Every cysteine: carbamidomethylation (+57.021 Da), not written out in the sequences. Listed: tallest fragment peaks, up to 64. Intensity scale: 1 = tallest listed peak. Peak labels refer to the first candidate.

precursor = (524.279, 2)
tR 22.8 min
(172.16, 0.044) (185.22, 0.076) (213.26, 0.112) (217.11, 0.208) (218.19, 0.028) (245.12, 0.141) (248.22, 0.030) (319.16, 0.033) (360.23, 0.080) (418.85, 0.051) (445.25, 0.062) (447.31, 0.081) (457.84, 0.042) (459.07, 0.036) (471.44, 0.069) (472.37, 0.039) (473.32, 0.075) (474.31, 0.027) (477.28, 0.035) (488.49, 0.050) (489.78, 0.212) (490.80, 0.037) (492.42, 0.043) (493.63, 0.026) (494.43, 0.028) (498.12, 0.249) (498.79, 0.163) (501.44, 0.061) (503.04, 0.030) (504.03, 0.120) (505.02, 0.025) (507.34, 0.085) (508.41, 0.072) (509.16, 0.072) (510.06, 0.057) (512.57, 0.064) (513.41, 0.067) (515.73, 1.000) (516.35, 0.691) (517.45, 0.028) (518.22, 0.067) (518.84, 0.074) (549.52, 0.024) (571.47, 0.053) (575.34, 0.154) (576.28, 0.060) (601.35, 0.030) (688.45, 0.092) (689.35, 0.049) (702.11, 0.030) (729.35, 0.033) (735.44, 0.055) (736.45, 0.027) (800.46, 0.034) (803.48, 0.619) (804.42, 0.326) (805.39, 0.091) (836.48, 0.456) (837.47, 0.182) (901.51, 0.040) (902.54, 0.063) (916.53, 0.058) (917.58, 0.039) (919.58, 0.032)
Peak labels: {"217.11": "a(2)", "245.12": "b(2)", "248.22": "y(2)", "319.16": "y(3)", "360.23": "b(3)", "445.25": "a(4)", "447.31": "y(4)", "473.32": "b(4)", "474.31": "b(4) iso1", "515.73": "prec-H2O++", "575.34": "y(5)", "576.28": "y(5) iso1", "601.35": "b(5)", "688.45": "y(6)", "689.35": "y(6) iso1", "729.35": "b(6)", "800.46": "b(7)", "803.48": "y(7)", "804.42": "y(7) iso1", "901.51": "b(8)", "916.53": "y(8)", "917.58": "y(8) iso1"}
Interpretation: MLDIQQATK, probability 99%
Elemental formula: C44H78N12O15S | Calculated mass: 1046.5430 Da | Measured neutral mass: 1046.543 Da | Residues whose order the peaks leave open: none

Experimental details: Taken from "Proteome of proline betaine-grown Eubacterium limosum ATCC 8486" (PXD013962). Sample source (organism): Eubacterium limosum. Conditions of this sample: strain: ATCC 8486; material: cells; medium: defined medium with 50 mM proline betaine; treatment: growth substrate proline betaine. enzyme=trypsin. The measurements were made on Orbitrap Fusion. Low-resolution MS/MS; allow 0.5 m/z on fragment masses.